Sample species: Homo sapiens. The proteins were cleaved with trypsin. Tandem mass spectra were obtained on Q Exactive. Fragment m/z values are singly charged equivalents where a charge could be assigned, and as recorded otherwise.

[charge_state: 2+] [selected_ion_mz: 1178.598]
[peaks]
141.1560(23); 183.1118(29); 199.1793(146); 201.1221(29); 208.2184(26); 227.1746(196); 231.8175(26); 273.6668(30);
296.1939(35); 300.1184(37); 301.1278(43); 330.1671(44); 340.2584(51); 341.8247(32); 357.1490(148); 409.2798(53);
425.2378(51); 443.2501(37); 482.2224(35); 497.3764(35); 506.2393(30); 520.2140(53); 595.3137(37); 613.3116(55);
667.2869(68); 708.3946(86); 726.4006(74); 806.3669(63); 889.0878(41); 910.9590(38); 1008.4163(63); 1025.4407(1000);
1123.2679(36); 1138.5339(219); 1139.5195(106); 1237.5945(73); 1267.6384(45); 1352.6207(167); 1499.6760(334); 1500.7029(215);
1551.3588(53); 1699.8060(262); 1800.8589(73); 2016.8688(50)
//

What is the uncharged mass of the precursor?
Mass (neutral) 2355.181 Da, computed as (m/z − 1.00728) × 2.

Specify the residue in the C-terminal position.
It is asparagine (N).

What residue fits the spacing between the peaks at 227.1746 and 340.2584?
Gap of 113.0838 observed, consistent with residue mass 113.0841 for leucine or isoleucine (L/I).

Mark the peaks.
357.1490  y3
520.2140  y4
667.2869  y5
1025.4407  y8
1138.5339  y9
1237.5945  y10
1352.6207  y11
1499.6760  y12
1699.8060  y14
1800.8589  y15
227.1746  b2
340.2584  b3
1008.4163  y8-NH3
409.2798  b4-H2O
726.4006  b7-H2O
199.1793  a2
183.1118  int(LS-H2O)
201.1221  int(LS)
301.1278  int(YH)
330.1671  int(LSE)
425.2378  int(DVLP)
443.2501  int(ILSE)
506.2393  int(PNFF)

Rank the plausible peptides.
LILSETSIFDVLPNFFYHSN
Match confidence: 0.99

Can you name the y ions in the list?
y3, y4, y5, y8, y9, y10, y11, y12, y14 and y15.

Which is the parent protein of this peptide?
Acetyl-CoA carboxylase 1 (ACACA, Q13085), residues 1123 to 1142.